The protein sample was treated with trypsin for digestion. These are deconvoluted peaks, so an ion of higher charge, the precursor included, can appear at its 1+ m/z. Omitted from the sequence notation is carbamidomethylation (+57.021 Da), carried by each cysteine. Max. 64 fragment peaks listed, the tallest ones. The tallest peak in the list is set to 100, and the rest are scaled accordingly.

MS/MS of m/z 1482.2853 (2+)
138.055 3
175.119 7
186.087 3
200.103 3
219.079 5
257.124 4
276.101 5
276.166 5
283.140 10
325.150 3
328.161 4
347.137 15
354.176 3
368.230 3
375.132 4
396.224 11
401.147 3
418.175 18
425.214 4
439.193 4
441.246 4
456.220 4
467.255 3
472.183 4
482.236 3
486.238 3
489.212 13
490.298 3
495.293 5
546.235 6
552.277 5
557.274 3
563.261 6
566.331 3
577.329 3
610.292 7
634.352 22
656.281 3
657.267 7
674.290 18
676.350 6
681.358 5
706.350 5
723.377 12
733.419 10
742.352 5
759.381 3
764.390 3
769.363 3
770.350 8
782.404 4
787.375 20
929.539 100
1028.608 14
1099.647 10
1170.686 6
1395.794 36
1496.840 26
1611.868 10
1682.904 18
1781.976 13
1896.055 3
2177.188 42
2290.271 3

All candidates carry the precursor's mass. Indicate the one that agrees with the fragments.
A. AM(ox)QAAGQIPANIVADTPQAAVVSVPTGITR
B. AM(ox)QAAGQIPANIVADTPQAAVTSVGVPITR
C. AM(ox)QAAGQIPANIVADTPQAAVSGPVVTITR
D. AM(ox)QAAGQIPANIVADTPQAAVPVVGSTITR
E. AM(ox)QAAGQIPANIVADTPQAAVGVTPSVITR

D, i.e. AM(ox)QAAGQIPANIVADTPQAAVPVVGSTITR.

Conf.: almost certain
Peak labels:
- y1, 175.12
- int. GQ, 186.09
- int. QA, 200.10
- b2, 219.08
- int. AGQ, 257.12
- int. M(ox)Q, 276.10
- y2, 276.17
- b3-CH4SO, 283.14
- int. QAAG, 328.16
- b3, 347.14
- b4-CH4SO, 354.18
- int. GQIP, 396.22
- b4-NH3, 401.15
- b4, 418.18
- b5-CH4SO, 425.21
- b5-NH3, 472.18
- b6-CH4SO, 482.24
- b5, 489.21
- y4, 490.30
- int. PANIV, 495.29
- b6, 546.24
- int. PANIVA, 566.33
- y5, 577.33
- b7-CH4SO, 610.29
- y6, 634.35
- b7-H2O, 656.28
- b7-NH3, 657.27
- b7, 674.29
- b8-CH4SO, 723.38
- y7, 733.42
- a8, 759.38
- b8-H2O, 769.36
- b8-NH3, 770.35
- b8, 787.38
- y9, 929.54
- y10, 1028.61
- y11, 1099.65
- y12, 1170.69
- y14, 1395.79
- y15, 1496.84
- y16, 1611.87
- y17, 1682.90
- y18, 1781.98
- y22, 2177.19
- y23, 2290.27